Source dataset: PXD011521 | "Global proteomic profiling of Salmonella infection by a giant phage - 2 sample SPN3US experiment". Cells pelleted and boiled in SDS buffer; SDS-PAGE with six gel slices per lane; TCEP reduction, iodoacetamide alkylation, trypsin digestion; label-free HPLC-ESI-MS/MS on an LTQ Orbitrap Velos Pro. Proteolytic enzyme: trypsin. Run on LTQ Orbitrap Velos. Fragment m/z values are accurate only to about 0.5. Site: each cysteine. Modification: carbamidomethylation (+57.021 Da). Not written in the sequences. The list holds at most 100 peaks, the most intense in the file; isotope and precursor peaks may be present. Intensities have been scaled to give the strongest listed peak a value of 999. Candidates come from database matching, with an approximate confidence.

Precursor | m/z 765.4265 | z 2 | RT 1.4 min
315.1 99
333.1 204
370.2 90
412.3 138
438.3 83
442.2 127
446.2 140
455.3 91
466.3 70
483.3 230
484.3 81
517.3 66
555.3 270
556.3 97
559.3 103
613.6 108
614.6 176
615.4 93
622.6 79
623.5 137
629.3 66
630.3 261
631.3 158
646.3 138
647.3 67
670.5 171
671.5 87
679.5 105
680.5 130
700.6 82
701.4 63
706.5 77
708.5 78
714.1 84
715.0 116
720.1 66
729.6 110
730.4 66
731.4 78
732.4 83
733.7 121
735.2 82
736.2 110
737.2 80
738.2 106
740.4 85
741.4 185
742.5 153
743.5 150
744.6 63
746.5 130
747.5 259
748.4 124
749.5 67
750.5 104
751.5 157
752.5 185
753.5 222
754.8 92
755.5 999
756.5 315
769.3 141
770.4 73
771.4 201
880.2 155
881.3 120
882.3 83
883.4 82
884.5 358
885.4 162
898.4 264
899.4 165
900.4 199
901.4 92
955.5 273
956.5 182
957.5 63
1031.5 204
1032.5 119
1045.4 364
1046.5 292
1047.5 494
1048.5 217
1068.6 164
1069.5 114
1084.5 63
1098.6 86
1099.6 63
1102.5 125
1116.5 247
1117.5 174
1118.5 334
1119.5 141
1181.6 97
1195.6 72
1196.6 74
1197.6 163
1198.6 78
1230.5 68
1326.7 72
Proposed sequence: LGIQAFEP(+15.99)VLIEGK
Assignment confidence: fair, 70%
Runners-up: something unlisted - speculative, 30%
Ions assigned: 333.1 [y3], 446.2 [y4], 559.3 [y5], 771.4 [y7], 900.4 [y8], 1047.5 [y9], 1118.5 [y10], 680.5 [y12++], 412.3 [b4], 483.3 [b5], 630.3 [b6], 1084.5 [b10], 1197.6 [b11], 1326.7 [b12], 315.1 [y3-H2O], 466.3 [b5-NH3], 741.4 [b7-H2O], 455.3 [a5], 731.4 [a7], 484.3 [b5 iso1], 901.4 [y8 iso1], 1048.5 [y9 iso1], 1119.5 [y10 iso1], 1198.6 [b11 iso1]